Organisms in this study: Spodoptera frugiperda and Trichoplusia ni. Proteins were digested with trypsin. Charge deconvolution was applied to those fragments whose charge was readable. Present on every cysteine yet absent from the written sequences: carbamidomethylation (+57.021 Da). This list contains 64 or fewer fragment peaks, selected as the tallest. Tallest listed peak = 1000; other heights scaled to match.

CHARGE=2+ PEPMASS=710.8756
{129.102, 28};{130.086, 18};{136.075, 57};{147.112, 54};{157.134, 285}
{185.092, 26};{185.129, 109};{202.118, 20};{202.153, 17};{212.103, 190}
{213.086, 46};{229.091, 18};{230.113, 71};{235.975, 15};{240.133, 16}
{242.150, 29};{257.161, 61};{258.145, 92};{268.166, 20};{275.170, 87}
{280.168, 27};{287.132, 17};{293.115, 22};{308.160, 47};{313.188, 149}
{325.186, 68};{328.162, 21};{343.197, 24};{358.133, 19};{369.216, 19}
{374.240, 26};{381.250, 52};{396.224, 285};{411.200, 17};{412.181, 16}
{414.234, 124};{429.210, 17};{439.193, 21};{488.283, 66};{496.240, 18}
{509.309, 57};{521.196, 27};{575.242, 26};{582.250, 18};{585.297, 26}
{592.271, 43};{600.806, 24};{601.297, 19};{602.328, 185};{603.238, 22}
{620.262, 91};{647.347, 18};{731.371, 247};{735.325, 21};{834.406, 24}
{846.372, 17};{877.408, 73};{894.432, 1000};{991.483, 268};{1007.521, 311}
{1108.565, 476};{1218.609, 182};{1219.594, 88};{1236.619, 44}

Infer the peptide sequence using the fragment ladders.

The neutral mass is 1419.737 Da for the 2+ precursor at m/z 710.8756.

y ladder from the C-terminus, baseline water + proton = 19.018:
y1 147.112: +128.094 = K
y2 275.170: +128.058 = Q
y3 374.240: +99.070 = V
y4 488.283: +114.043 = N
y5 602.328: +114.045 = N
y6 731.371: +129.043 = E
y7 894.432: +163.061 = Y
y8 1007.521: +113.089 = L/I
y9 1108.565: +101.044 = T
y10 1236.619: +128.054 = Q
Delta mass, final y ion to intact peptide (MH+): 184.12 = a mass that would fit A + L/I

Series: b; read from: N-terminus; start: a proton (1.007):
b2 185.129: +184.122 = a mass that would fit A + L/I
b3 313.188: +128.059 = Q
b4 414.234: +101.046 = T

The steps fix <gap 184.122>QTLYENNVQK, where a mass stands for residues that they leave open. Each L may be isoleucine.

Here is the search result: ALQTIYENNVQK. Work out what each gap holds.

184.122 Da is AL, whose residues add up to 184.121.
Calculated mass 1419.736 Da; observed 1419.737 Da.

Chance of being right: 99%
Ion assignments: 147.112 (y1), 275.170 (y2), 374.240 (y3), 488.283 (y4), 602.328 (y5), 731.371 (y6), 894.432 (y7), 1007.521 (y8), 1108.565 (y9), 1236.619 (y10), 185.129 (b2), 313.188 (b3), 414.234 (b4), 129.102 (y1-18), 130.086 (y1-17), 257.161 (y2-18), 258.145 (y2-17), 585.297 (y5-17), 877.408 (y7-17), 1218.609 (y10-18), 1219.594 (y10-17), 396.224 (b4-18), 509.309 (b5-18), 157.134 (a2), 202.118 (internal-QT-28), 212.103 (internal-QT-18), 230.113 (internal-QT), 242.150 (internal-LQ), 293.115 (internal-YE), 325.186 (internal-LQT-18), 328.162 (internal-NNV), 343.197 (internal-LQT), 521.196 (internal-YENN), 136.075 (immonium Y)